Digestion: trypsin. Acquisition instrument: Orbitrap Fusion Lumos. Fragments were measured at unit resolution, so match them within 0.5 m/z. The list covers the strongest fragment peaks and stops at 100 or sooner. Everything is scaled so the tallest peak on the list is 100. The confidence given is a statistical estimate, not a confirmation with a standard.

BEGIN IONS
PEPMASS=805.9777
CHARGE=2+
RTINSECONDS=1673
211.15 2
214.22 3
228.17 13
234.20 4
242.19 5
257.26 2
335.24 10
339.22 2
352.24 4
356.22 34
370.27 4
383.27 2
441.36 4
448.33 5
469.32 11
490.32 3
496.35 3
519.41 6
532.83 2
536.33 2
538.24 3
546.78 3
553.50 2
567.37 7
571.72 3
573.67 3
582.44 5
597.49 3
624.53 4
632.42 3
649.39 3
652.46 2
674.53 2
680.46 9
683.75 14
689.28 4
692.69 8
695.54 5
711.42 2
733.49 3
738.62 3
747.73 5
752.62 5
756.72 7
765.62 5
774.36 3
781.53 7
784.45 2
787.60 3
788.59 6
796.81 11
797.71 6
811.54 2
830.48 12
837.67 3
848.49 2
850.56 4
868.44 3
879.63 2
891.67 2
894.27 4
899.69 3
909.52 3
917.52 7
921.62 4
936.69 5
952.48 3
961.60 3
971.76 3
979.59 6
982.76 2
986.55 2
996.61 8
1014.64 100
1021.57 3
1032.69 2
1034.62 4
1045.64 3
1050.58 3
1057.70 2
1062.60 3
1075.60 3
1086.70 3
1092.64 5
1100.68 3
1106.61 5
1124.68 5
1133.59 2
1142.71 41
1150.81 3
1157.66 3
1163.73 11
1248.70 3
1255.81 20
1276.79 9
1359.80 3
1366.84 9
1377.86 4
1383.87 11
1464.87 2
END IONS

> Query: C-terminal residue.
Lysine (K)

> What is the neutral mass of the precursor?
M = (m/z − 1.00728) × 2 = 1609.941 Da.

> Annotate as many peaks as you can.
mz,ion
211.15,b(2)-NH3
228.17,b(2)
234.20,y(2)
335.24,y(3)
339.22,b(3)-NH3
356.22,b(3)
441.36,a(4)
448.33,y(4)
469.32,b(4)
519.41,y(5)
597.49,b(5)
632.42,y(6)
680.46,b(13)-H2O++
683.75,y(13)-H2O++
733.49,y(7)
781.53,b(7)
796.81,precursor-H2O++
830.48,y(8)
850.56,a(8)
917.52,y(9)
961.60,b(9)-H2O
979.59,b(9)
996.61,y(10)-H2O
1014.64,y(10)
1075.60,b(10)-NH3
1092.64,b(10)
1124.68,y(11)-H2O
1142.71,y(11)
1163.73,b(11)
1255.81,y(12)
1276.79,b(12)
1359.80,b(13)-H2O
1366.84,y(13)-NH3
1377.86,b(13)
1383.87,y(13)
1464.87,b(14)

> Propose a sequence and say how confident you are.
VQQIKPSPTLAITSK
Match confidence: 99%

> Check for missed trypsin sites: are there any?
It has none.

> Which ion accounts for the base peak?
m/z 1014.64 represents y(10), namely the last 10 residues (PSPTLAITSK), charge 1+.

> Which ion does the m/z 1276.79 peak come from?
Ion b(12) is the peak at m/z 1276.79: the first 12 residues (VQQIKPSPTLAI), charge 1+.